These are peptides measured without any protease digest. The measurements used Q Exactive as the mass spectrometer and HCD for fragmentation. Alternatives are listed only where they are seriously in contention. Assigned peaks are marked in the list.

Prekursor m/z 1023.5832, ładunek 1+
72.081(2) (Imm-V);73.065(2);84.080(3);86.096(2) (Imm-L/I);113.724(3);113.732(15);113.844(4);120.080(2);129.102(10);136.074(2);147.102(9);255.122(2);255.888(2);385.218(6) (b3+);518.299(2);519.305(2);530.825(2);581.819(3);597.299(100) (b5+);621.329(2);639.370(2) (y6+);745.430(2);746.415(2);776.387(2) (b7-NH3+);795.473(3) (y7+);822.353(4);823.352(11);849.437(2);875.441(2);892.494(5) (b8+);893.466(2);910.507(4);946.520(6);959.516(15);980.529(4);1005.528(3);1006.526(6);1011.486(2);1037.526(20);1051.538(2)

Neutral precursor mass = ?
The expression (m/z − 1.00728) × 1 evaluates to 1022.576 Da.

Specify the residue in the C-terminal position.
Leucine or isoleucine, i.e. L/I.

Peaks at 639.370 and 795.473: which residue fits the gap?
The two peaks differ by 156.103; this matches arginine (R), residue mass 156.101.

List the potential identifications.
  VERPDPVVL (prob. 99%)

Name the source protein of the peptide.
DNA polymerase epsilon catalytic subunit A (POLE, Q07864), residues 264 to 272.

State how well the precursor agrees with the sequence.
The calculated value is m/z 1023.5833, and the resulting error is -0.1 ppm.

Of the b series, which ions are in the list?
b3, b5 and b8.

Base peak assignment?
The peak at m/z 597.299 is assigned to b5+, which represents the first 5 residues (VERPD), charge 1+.